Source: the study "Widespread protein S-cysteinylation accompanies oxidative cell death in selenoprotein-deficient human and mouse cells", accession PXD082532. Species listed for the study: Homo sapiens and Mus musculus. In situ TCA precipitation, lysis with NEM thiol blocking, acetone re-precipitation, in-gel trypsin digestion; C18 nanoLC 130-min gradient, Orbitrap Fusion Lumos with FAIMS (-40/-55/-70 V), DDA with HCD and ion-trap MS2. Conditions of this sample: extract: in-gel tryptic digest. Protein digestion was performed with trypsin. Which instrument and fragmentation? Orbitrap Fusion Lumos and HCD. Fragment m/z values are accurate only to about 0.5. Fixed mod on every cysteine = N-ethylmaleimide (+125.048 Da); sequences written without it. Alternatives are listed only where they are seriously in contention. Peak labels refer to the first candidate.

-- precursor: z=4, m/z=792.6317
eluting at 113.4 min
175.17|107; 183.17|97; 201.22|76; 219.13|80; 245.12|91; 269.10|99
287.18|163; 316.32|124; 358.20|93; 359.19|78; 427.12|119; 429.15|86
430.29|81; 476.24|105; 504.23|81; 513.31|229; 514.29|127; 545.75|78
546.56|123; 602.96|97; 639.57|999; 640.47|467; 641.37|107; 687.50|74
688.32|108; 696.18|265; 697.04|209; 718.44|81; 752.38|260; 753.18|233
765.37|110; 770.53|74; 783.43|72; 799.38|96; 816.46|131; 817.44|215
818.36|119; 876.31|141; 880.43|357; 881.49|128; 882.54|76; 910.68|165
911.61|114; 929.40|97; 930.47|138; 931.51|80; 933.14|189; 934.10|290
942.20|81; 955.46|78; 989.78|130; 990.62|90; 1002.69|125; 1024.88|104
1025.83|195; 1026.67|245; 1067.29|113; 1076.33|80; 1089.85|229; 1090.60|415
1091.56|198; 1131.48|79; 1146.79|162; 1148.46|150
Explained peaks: y1 at 175.17 | b2-H2O at 201.22 | b2 at 219.13 | b5 at 476.24 | y4 at 504.23 | y9++ at 545.75 | y10++ at 602.96 | b7 at 718.44 | y6 at 752.38 | b8-H2O at 799.38 | b8 at 817.44 | b8 isotope at 818.36 | y7 at 880.43 | y7 isotope at 881.49 | b9 at 930.47 | b9 isotope at 931.51 | y9 at 1090.60 | y9 isotope at 1091.56
First choice: AFADALEVIPM[Oxidation]ALSENSGMNPIQTM[Oxidation]TEVR [60%]; alternatively AFADALEVIPMALSENSGM[Oxidation]NPIQTM[Oxidation]TEVR [30%]
Same sequence; the site is what is uncertain.